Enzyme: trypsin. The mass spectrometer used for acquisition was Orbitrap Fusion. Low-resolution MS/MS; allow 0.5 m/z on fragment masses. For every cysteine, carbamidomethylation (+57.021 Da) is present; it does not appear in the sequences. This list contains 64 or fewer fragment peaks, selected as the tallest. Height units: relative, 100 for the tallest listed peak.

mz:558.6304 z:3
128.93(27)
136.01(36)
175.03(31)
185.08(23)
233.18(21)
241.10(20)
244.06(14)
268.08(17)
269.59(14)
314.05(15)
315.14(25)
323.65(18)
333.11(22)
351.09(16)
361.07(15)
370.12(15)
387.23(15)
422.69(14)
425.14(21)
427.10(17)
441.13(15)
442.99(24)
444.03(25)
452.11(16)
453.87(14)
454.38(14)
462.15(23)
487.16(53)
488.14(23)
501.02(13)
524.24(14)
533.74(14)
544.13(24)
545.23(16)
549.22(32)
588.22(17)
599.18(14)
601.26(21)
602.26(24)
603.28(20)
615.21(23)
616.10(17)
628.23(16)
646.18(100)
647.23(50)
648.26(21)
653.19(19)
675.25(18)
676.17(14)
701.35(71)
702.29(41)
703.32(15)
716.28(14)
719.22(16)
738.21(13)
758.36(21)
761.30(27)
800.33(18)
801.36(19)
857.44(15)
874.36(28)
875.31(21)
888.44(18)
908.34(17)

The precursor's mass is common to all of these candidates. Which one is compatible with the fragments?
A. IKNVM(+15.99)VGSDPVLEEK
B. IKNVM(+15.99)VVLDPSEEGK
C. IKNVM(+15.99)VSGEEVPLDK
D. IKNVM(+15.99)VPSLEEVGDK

B, peptide IKNVM(+15.99)VVLDPSEEGK.

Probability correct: 99%
Peak assignments: y3-H2O+ at 315.14 | y6++ at 323.65 | y3+ at 333.11 | y4+ at 462.15 | y9++ at 487.16 | y5+ at 549.22 | b5+ at 602.26 | y6-H2O+ at 628.23 | y6+ at 646.18 | y6+ isotope at 647.23 | b6+ at 701.35 | b6+ isotope at 702.29 | y7+ at 761.30 | b7+ at 800.33 | y8+ at 874.36